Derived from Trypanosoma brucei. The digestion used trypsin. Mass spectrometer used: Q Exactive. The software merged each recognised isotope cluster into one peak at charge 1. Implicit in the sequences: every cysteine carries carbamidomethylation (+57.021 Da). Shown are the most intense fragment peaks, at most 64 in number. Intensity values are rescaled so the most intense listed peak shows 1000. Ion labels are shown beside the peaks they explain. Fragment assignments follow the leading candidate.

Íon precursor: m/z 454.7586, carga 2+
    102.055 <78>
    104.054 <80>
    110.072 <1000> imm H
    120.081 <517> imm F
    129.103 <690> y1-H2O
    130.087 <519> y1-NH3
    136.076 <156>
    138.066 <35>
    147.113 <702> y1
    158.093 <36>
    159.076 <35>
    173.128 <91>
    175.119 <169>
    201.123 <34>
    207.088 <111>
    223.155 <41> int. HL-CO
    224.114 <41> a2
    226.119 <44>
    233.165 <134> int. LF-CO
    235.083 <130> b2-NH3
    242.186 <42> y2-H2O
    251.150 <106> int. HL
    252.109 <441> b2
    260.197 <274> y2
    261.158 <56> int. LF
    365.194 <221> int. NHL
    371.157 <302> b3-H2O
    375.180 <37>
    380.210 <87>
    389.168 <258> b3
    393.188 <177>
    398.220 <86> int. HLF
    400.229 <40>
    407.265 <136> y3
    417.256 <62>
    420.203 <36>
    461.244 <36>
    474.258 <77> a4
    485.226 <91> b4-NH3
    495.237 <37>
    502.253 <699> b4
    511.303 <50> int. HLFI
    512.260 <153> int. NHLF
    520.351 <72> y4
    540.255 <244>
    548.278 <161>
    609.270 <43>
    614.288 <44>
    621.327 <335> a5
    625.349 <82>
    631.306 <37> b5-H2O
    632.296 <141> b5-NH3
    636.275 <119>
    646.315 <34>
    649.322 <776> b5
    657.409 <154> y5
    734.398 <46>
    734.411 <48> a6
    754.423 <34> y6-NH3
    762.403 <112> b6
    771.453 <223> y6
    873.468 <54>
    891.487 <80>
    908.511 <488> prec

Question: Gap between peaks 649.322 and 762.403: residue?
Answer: The gap is 113.081, which matches leucine or isoleucine (L/I), residue mass 113.084.

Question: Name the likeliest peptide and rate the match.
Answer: HNHLFIK
Assignment confidence: 99%

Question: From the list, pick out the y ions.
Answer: y1, y2, y3, y4, y5 and y6.

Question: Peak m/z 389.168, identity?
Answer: Ion: b3. m/z: 389.168. Corresponds to the first 3 residues (HNH), charge 1+.

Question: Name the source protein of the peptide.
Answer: Acetyl-CoA carboxylase, putative (Tb08.10K10.720, Q57YR7), residues 1252 to 1258.

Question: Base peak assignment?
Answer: What appears at m/z 110.072 is imm H, namely the immonium ion of histidine.